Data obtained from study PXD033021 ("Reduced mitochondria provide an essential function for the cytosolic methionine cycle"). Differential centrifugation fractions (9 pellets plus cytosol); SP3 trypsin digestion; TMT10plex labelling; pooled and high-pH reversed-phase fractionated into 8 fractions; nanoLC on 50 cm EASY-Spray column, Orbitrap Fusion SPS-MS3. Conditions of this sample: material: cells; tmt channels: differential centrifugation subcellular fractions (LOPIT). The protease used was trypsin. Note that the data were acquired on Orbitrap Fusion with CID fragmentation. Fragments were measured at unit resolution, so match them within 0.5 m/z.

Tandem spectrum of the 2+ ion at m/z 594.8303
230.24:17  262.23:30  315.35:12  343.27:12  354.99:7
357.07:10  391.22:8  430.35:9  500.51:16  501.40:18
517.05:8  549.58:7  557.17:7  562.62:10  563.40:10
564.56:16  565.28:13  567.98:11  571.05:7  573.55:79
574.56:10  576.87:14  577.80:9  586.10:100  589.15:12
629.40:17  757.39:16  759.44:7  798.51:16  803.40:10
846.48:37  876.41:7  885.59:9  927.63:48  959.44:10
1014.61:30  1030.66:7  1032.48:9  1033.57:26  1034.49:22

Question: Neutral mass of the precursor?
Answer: 1187.646 Da, obtained as 2 × (m/z − 1.00728).

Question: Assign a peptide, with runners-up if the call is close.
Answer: (tmt)-ISAQQQER, 99%

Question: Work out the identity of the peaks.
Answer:
- a1, 315.35
- b1, 343.27
- b2, 430.35
- b3, 501.40
- precursor-H2O(2+), 586.10
- b4, 629.40
- b5, 757.39
- y6, 759.44
- y7, 846.48
- b6, 885.59
- b7, 1014.61

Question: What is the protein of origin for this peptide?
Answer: Pre-mRNA-splicing factor SYF2 (PAPYR_4133, A0ABQ8UQC1), residues 138 to 145.

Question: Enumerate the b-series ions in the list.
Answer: b1, b2, b3, b4, b5, b6 and b7.